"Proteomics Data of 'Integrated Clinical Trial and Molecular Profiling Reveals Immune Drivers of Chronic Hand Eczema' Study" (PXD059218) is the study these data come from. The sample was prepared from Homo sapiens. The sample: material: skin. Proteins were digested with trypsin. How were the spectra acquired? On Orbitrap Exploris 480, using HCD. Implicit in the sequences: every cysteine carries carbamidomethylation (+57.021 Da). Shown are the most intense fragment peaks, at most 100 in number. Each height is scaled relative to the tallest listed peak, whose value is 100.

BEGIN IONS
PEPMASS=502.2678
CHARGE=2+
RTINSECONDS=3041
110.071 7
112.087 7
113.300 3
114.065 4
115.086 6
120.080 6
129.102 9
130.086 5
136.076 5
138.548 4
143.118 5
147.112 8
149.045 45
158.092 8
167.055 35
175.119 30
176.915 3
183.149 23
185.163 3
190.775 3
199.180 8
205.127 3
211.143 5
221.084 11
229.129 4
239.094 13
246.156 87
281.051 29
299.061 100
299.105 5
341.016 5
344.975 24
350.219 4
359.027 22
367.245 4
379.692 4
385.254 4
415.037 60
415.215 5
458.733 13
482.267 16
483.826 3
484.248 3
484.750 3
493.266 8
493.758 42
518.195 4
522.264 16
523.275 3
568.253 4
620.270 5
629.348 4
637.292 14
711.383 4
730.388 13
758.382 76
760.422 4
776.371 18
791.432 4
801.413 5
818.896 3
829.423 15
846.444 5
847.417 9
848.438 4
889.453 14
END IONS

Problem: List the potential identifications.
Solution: PIRDFEAR (near certain)

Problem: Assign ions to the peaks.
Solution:
- imm. R-NH3, 112.087
- imm. F, 120.080
- y1-NH3, 158.092
- y1, 175.119
- a2, 183.149
- b2, 211.143
- y2-NH3, 229.129
- y2, 246.156
- b3-NH3, 350.219
- b3, 367.245
- b6²⁺, 379.692
- b7²⁺, 415.215
- b4, 482.267
- precursor-H2O²⁺, 493.266
- precursor-NH3²⁺, 493.758
- y4, 522.264
- y5-NH3, 620.270
- b5, 629.348
- y5, 637.292
- a6, 730.388
- b6, 758.382
- y6-NH3, 776.371
- b7, 829.423
- y7-NH3, 889.453